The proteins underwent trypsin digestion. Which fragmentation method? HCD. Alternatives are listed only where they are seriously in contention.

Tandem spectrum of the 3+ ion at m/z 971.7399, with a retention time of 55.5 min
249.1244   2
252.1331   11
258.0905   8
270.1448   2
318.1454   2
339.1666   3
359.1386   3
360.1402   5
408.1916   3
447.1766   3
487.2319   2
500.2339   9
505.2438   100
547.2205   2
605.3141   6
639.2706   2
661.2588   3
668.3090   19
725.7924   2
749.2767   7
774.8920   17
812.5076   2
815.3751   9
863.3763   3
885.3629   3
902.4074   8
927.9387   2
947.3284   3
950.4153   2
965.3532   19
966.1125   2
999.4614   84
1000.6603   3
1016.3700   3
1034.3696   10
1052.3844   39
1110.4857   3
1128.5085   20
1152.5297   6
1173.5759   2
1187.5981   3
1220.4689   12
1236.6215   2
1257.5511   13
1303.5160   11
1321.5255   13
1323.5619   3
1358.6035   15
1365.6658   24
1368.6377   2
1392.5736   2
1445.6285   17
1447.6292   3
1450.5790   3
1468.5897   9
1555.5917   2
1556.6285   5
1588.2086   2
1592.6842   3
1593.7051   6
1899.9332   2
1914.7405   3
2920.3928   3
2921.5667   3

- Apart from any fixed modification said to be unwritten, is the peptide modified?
  Yes, as follows: carbamidomethylation on C2 and carbamidomethylation on C23.

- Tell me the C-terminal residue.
  That is lysine (K).

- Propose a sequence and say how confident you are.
  KC(+57.02)EESDSESPATFSTEEPSFYPC(+57.02)TK
Reliability: very strong

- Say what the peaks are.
  505.2438,y4
999.4614,y8
1052.3844,b9
1128.5085,y9
965.3532,b8
668.3090,y5
1445.6285,y12
1358.6035,y11
1257.5511,y10
1321.5255,b12
1220.4689,b11
1303.5160,b12-H2O
252.1331,int(PAT-H2O)
1034.3696,b9-H2O
815.3751,y6
1468.5897,b13
500.2339,y8 2+
902.4074,y7
258.0905,int(PC(+57.02))
749.2767,b6
360.1402,int(TEE)
1110.4857,y9-H2O
408.1916,y3
1592.6842,y13
1450.5790,b13-H2O
661.2588,b12 2+
359.1386,int(PC(+57.02)T)
1914.7405,b17
270.1448,int(PAT)
725.7924,b13-H2O 2+
487.2319,y4-H2O
547.2205,b4
249.1244,int(TF)

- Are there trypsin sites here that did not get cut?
  The missed-cleavage count is 1, with no cut after K1.

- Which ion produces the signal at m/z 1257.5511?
  m/z 1257.5511 is identified as y10, representing the last 10 residues (EEPSFYPCTK), charge 1+.